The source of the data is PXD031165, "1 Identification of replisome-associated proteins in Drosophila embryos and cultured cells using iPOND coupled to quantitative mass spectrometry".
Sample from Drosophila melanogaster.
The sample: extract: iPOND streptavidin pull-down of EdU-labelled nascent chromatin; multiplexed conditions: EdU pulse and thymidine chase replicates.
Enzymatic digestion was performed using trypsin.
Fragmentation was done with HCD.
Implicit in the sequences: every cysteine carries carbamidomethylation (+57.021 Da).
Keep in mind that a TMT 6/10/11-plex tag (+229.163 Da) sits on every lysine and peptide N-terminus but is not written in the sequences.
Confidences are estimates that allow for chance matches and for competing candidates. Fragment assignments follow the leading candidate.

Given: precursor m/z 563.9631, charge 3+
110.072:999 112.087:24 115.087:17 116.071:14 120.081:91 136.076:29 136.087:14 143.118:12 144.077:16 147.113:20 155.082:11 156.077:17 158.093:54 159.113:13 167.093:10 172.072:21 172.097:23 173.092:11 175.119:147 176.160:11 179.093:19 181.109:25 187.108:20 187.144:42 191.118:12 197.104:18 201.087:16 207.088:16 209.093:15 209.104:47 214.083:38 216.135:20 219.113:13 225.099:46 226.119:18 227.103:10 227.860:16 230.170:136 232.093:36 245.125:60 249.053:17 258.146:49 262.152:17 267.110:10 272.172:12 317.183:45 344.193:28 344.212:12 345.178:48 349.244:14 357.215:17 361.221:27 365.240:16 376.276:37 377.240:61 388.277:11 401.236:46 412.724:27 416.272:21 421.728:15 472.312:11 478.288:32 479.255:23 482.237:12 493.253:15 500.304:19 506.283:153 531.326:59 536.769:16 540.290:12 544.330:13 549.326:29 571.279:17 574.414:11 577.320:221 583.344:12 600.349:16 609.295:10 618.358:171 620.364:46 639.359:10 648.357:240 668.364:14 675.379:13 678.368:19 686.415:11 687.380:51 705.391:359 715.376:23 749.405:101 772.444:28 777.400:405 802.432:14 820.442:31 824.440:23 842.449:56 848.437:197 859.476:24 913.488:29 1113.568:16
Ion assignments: 175.119 is y1 +R, 262.152 is y2 +S, 361.221 is y3 +V, 531.326 is y5 +GL, 618.358 is y6 +S, 705.391 is y7 +S, 842.449 is y8 +H, 421.728 is y8^2+, 913.488 is y9 +A, 1113.568 is y11 +AE, 377.240 is b1 +F, 506.283 is b2 +E, 577.320 is b3 +A, 648.357 is b4 +A, 777.400 is b5 +E, 848.437 is b6 +A, 493.253 is b7^2+ +H, 536.769 is b8^2+ +S, 158.093 is y1-NH3, 245.125 is y2-NH3, 344.193 is y3-NH3, 600.349 is y6-H2O, 687.380 is y7-H2O, 824.440 is y8-H2O, 412.724 is y8-H2O^2+, 571.279 is b9-H2O^2+, 349.244 is a1, 478.288 is a2, 549.326 is a3, 620.364 is a4, 749.405 is a5, 820.442 is a6, 159.113 is internal-VS-CO, 173.092 is internal-EA-CO, 181.109 is internal-AH-CO, 187.108 is internal-VS, 197.104 is internal-HS-CO, 201.087 is internal-EA, 207.088 is internal-HS-H2O, 209.104 is internal-AH, 214.083 is internal-SSG-H2O, 225.099 is internal-HS, 232.093 is internal-SSG, 258.146 is internal-SGL, 345.178 is internal-SSGL, 357.215 is internal-SGLV, 110.072 is imm(H), 112.087 is imm(R-NH3), 120.081 is imm(F), 230.170 is intact tag
ID: FEAAEAHSSGLVSR (99%)
Chemical formula: C70[13C]4H117N20[15N]O24 | Theoretical neutral mass: 1688.8685 Da | Cleavages seen: 12 of 13 | From protein: Delta(3,5)-Delta(2,4)-dienoyl-CoA isomerase, mitochondrial (Dmel\CG9577, Q9W5W8) | Residues the ladder does not order: G10-L11